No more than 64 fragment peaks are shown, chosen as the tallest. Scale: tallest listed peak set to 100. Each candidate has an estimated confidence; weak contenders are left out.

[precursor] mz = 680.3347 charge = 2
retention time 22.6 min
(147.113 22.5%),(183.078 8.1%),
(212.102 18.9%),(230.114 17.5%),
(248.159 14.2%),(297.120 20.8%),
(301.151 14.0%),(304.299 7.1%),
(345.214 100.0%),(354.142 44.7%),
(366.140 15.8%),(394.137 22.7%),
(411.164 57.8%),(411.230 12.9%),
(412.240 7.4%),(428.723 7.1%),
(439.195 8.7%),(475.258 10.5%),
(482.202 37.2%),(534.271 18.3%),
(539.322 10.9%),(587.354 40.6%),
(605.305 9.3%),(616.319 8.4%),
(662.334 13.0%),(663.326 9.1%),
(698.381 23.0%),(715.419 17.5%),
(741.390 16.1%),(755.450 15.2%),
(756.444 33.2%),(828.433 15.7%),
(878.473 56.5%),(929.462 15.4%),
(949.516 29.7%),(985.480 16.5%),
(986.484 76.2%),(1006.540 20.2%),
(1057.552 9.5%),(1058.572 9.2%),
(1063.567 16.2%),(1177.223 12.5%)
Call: [-17.0265]-QANGGAYQK[+114.0429]PTK
Confidence: very strong, 99%
Not ruled out: none found
Molecular formula: C58H90N18O20; Calculated mass: 1358.6579 Da; Error: -2.2 ppm; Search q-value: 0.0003; Protein's organism: Homo sapiens; Observed mass: 1358.655 Da
Assigned peaks: {"y1+": 147.113, "b2+": 183.078, "y2+": 248.159, "b3+": 297.120, "y3+": 345.214, "b4+": 354.142, "b5-NH3+": 394.137, "b5+": 411.164, "y7++": 475.258, "b6+": 482.202, "YQK[+114.0429] internal": 534.271, "y4+": 587.354, "AYQK[+114.0429] internal": 605.305, "y11-NH3++": 616.319, "y5-NH3+": 698.381, "y5+": 715.419, "y6+": 878.473, "y7+": 949.516, "y8+": 1006.540, "y9+": 1063.567}

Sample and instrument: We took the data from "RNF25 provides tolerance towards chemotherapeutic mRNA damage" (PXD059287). Material from Homo sapiens was analysed. Recorded for this sample: strain: HAP1; material: cells; dose: 5 µM; time: 4 hours; extract: diGly (ubiquitin remnant) peptide enrichment. Enzyme: trypsin. Setup: Q Exactive Plus, HCD.